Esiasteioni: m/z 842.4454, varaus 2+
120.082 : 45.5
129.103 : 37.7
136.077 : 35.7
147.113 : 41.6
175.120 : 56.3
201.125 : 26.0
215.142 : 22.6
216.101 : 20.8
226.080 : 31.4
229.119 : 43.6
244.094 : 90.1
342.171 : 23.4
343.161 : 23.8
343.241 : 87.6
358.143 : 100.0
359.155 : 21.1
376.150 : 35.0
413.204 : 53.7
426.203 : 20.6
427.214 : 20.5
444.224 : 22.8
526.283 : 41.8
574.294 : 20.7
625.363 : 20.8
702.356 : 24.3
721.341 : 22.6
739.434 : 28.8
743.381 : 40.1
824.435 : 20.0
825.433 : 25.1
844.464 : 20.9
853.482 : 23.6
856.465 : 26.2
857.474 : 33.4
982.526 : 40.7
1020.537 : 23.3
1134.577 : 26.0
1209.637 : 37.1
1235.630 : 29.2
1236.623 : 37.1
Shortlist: {"(fo)-TVM(ox)VNIENPEGIPVK": "moderate", "T(fo)VM(ox)VNIENPEGIPVK": "very low"}
From protein: Complement C3 (C3, P01024)
Taxon: Homo sapiens
Neutral mass: 1682.876 Da
Identified fragments, assuming the first: y1-18 at 129.103, y1 at 147.113, a2 at 201.125, b2 at 229.119, y3 at 343.241, b3-18 at 358.143, b3 at 376.150, y6-17 at 625.363, b6 at 702.356, y7 at 739.434, y8 at 853.482, y9 at 982.526, y11 at 1209.637

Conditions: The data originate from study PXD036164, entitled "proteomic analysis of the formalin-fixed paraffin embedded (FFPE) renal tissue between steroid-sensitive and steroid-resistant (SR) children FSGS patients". organism=Homo sapiens. The enzyme used for digestion was trypsin. Peptides were fragmented with HCD and the spectra were recorded on Q Exactive HF.